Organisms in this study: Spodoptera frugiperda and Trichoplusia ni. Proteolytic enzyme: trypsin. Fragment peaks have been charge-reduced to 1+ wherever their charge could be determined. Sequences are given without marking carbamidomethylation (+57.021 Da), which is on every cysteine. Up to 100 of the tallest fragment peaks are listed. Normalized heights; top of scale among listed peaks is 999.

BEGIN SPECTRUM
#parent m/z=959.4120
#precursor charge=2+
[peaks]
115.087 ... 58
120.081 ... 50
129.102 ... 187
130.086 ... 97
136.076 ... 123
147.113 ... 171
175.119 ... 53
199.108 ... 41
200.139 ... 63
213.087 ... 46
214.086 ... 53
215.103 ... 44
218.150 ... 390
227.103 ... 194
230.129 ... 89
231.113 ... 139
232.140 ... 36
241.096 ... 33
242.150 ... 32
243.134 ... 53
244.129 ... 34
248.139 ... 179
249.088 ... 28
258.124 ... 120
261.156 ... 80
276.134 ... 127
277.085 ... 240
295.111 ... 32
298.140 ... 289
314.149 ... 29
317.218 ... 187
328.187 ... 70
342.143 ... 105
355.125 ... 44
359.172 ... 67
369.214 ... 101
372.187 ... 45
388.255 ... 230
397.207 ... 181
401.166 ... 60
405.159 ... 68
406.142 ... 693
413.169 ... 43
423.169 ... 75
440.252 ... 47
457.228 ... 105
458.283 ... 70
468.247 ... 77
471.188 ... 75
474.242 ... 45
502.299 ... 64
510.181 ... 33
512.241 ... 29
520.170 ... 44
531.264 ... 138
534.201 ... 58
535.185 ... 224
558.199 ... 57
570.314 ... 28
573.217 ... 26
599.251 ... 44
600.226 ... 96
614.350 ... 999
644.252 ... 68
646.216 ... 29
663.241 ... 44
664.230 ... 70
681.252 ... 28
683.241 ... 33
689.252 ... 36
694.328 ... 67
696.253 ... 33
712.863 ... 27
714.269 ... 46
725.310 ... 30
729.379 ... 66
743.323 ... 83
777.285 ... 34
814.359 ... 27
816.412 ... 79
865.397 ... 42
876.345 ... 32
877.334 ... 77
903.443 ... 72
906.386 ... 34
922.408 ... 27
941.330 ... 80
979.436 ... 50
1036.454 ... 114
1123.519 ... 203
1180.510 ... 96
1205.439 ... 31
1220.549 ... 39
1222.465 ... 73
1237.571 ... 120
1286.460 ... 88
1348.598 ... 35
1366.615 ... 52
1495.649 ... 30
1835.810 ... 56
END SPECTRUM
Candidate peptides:
1. QFM[+15.9949]EENYGSSDPEAVAK [0.99]
Modifications: oxidation on M3
Molecular formula: C81H120N20O32S
Share of listed intensity explained: 67%
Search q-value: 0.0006
Fragment matches: y1 at 147.113; y2 at 218.150; y3 at 317.218; y4 at 388.255; y6 at 614.350; y7 at 729.379; y8 at 816.412; y9 at 903.443; y11 at 1123.519; y12 at 1237.571; y13 at 1366.615; y14 at 1495.649; b2 at 276.134; b3 at 423.169; b5 at 681.252; y1-H2O at 129.102; y1-NH3 at 130.086; y2-H2O at 200.139; y12-NH3 at 1220.549; y13-H2O at 1348.598; b2-H2O at 258.124; b3-CH4SO at 359.172; b3-H2O at 405.159; b3-NH3 at 406.142; b4-H2O at 534.201; b4-NH3 at 535.185; b5-H2O at 663.241; b5-NH3 at 664.230; b6-H2O at 777.285; b7-NH3 at 941.330; b11-H2O at 1286.460; a2 at 248.139; int PE-CO at 199.108; int DP at 213.087; int PE at 227.103; int AVA at 242.150; int M[+15.9949]E-CO at 249.088; int M[+15.9949]E at 277.085; int FM[+15.9949] at 295.111; int PEA at 298.140; int PEAV at 397.207; int DPEA at 413.169; int PEAVA at 468.247; int M[+15.9949]EEN at 520.170; imm. F at 120.081; imm. Y at 136.076